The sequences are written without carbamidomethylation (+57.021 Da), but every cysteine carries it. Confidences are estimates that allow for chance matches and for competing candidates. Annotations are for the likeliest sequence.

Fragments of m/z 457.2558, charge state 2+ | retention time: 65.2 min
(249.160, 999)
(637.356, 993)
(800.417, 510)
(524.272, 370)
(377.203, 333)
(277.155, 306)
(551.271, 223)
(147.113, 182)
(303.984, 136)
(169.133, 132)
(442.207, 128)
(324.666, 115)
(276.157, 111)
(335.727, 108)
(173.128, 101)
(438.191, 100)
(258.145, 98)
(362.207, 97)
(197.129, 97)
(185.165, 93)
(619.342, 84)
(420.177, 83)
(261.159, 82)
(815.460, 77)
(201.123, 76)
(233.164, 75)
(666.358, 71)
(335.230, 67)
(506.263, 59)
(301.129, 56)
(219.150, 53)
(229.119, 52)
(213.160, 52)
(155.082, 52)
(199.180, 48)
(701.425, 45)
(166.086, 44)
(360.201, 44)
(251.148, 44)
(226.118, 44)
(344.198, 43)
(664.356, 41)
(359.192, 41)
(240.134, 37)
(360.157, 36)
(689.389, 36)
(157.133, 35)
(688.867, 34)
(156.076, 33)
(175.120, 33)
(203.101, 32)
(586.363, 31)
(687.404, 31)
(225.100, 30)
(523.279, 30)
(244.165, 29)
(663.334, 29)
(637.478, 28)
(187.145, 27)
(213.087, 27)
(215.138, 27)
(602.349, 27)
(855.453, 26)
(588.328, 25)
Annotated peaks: 147.113 y1 +K | 276.157 y2 +E | 377.203 y3 +T | 524.272 y4 +F | 637.356 y5 +L | 800.417 y6 +Y | 277.155 b2 +LY | 258.145 y2-H2O | 359.192 y3-H2O | 506.263 y4-H2O | 619.342 y5-H2O | 249.160 a2 | 233.164 int. LF-CO | 261.159 int. LF | 344.198 int. LFT-H2O | 362.207 int. LFT
Matches:
1. LYLFTEK, confident
PTMs: none | Theoretical neutral mass: 912.4957 Da | Matched intensity: 61% | Bond coverage: 6 of 6 | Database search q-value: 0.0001 | Protein: Thiopurine S-methyltransferase (TPMT, Q17QQ2) | Protein's organism: Bos taurus | Order not shown by the fragments: none

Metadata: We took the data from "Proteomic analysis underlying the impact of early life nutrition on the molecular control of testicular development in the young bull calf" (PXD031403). The sample was taken from Bos taurus. Conditions of this sample: material: testes parenchyma. Peptides were generated by digestion with trypsin. Instrument and fragmentation method: Q Exactive, HCD.